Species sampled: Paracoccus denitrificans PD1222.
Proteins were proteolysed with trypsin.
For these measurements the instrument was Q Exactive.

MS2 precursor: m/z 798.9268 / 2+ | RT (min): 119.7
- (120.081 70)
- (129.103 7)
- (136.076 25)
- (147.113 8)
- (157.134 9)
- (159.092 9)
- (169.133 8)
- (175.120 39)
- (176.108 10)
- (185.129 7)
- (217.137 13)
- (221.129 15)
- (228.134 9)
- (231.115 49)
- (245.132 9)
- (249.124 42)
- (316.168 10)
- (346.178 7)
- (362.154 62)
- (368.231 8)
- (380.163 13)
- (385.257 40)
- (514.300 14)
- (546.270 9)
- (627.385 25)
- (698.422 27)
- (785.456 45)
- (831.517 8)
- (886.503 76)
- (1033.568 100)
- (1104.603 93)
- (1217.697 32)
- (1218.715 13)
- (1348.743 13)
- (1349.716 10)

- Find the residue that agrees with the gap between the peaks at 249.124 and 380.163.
  That is a gap of 131.039, so it matches methionine (M) (residue mass 131.040).

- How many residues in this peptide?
  It contains 14 residues.

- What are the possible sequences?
  FTMLAFTSAIEPLR
Confidence in the match: 0.99

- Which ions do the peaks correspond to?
  1033.568 is y9, 1104.603 is y10, 886.503 is y8, 120.081 is imm(F), 362.154 is b3-18, 231.115 is b2-18, 785.456 is y7, 249.124 is b2, 385.257 is y3, 175.120 is y1, 1217.697 is y11, 698.422 is y6, 627.385 is y5, 221.129 is a2, 514.300 is y4, 217.137 is int ML-28, 380.163 is b3, 1348.743 is y12, 316.168 is int MLA, 245.132 is int ML, 157.134 is int LA-28, 368.231 is y3-17, 346.178 is int TML, 185.129 is int LA

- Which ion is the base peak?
  The m/z 1033.568 peak is y9, meaning the last 9 residues (FTSAIEPLR), charge 1+.

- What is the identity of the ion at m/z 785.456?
  The ion observed at m/z 785.456 is y7. It represents the last 7 residues (SAIEPLR), charge 1+.